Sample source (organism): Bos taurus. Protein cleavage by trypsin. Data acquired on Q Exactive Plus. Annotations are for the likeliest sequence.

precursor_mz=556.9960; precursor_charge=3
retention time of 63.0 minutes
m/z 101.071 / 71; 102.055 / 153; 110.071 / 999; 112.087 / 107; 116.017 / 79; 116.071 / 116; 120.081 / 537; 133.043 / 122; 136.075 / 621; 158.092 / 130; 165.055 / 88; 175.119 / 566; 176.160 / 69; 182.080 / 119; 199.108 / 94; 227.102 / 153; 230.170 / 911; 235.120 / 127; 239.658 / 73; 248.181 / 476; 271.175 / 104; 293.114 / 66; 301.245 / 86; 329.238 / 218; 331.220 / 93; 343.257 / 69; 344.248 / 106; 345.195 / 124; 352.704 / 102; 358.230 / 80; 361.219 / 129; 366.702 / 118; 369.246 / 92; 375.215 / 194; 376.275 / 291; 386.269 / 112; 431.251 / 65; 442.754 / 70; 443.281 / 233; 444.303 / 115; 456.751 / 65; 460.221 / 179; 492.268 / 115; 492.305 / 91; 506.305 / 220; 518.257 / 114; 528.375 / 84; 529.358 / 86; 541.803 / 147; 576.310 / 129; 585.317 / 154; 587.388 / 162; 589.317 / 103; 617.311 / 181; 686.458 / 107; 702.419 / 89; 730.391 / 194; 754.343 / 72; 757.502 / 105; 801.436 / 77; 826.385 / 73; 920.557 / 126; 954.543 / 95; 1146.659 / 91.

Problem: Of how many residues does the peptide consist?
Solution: A total of 12 residues.

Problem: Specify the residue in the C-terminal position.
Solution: Arginine, i.e. R.

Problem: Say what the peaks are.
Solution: 175.119: y1, 587.388: y5, 686.458: y6, 757.502: y7, 920.557: y8, 1146.659: y10, 386.269: b1, 375.215: b4^2, 456.751: b5^2, 492.268: b6^2, 541.803: b7^2, 585.317: b8^2, 158.092: y1-NH3, 271.175: y2-NH3, 506.305: b2-NH3, 366.702: b4-NH3^2, 576.310: b8-H2O^2, 102.055: imm(E), 110.071: imm(H), 112.087: imm(R-NH3), 136.075: imm(Y), 230.170: intact tag

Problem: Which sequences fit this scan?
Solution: [TMT6plex]-RHPEYAVSVLLR
How sure: 0.99